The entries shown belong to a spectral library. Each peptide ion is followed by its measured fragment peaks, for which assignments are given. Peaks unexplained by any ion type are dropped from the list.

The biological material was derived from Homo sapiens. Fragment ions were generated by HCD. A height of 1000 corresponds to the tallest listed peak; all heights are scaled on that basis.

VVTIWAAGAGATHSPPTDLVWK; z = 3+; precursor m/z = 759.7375
157.097 155 internal SP-CO, 159.091 570 immonium W, 167.081 172 internal SP-H2O, 171.148 814 a2, 173.091 562 internal AT, 185.091 329 internal SP, 187.143 410 internal TI-CO, 199.143 672 b2, 201.122 155 internal VT, 215.138 148 internal TI,
282.179 871 b3-H2O, 296.159 217 internal PPT, 300.193 503 b3, 333.192 601 y2, 395.263 302 b4-H2O, 432.258 77 y3, 545.342 87 y4, 768.897 291 y15++, 804.406 509 y16++, 839.927 549 y17++,
924.449 93 y18-NH3++, 932.965 1000 y18++, 955.520 808 y8, 989.498 182 y19++, 1040.031 363 y20++, 1042.559 432 y9, 1179.610 174 y10, 1280.665 91 y11, 1408.724 144 y13
ID confidence: 0.99

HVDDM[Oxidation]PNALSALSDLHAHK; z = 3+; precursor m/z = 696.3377
110.072 328 immonium H, 129.103 124 y1-H2O, 130.087 67 y1-NH3, 147.113 158 y1, 209.104 74 internal HA, 209.140 205 a2, 212.103 293 internal PN, 237.135 183 b2, 283.141 89 internal PNA, 284.173 129 y2,
355.209 118 y3, 413.164 455 b7++, 448.683 1000 b8++, 460.752 86 y8++, 467.190 120 b4, 492.269 142 y4, 539.736 93 b10-H2O++, 539.787 100 y10++, 548.741 65 b10++, 550.227 67 b5-CH4SO,
614.225 585 b5, 720.380 114 y6, 807.412 466 y7, 825.320 147 b7, 832.360 114 b8-CH4SO, 896.358 461 b8, 920.497 268 y8, 991.534 223 y9, 1060.557 76 y10-H2O, 1078.567 582 y10,
1167.508 70 b11, 1191.651 123 y11
ID confidence: 0.99

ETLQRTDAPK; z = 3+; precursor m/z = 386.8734
101.071 160 immonium Q, 101.108 69 immonium K, 102.055 235 a1, 112.087 57 immonium R-NH3, 129.102 559 y1-H2O, 130.086 197 y1-NH3, 141.102 65 internal AP-CO, 147.113 398 y1, 169.097 72 internal AP, 203.102 74 a2,
213.087 180 b2-H2O, 226.155 279 y2-H2O, 242.150 63 internal LQ, 244.165 928 y2, 285.165 71 internal QR, 310.180 68 y8+++, 315.203 485 y3, 344.193 560 y6++, 373.183 254 internal RTD, 399.216 175 y7-H2O++,
399.709 630 y7-NH3++, 408.222 1000 y7++, 430.228 75 y4, 444.220 282 internal RTDA, 455.759 71 y8-H2O++, 464.764 551 y8++, 501.241 449 internal QRTD, 515.288 123 y9++, 531.273 86 y5
ID confidence: 0.99

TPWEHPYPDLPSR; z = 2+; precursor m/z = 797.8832
110.071 189 immonium H, 136.076 38 immonium Y, 159.091 54 immonium W, 175.119 65 y1, 233.128 92 internal PY-CO, 235.118 36 internal HP, 261.123 57 internal PY, 267.108 62 internal EH, 284.139 61 internal PW, 342.175 48 y3-NH3,
359.203 119 y3, 385.186 41 b3, 413.181 98 internal PWE, 453.186 44 internal WEH, 472.287 717 y4, 514.229 93 b4, 532.270 76 y9-H2O++, 541.275 91 y9++, 550.241 63 internal PWEH, 623.290 65 a5,
633.275 87 b5-H2O, 651.287 121 b5, 684.367 359 y6, 698.836 64 y11++, 699.336 68 y11++ isotope, 747.361 135 y12++, 747.861 171 y12++ isotope, 788.881 93 prec-H2O++, 847.430 89 y7, 944.482 1000 y8,
1081.541 238 y9, 1123.486 81 b9, 1210.584 84 y10, 1396.663 44 y11
ID confidence: 0.99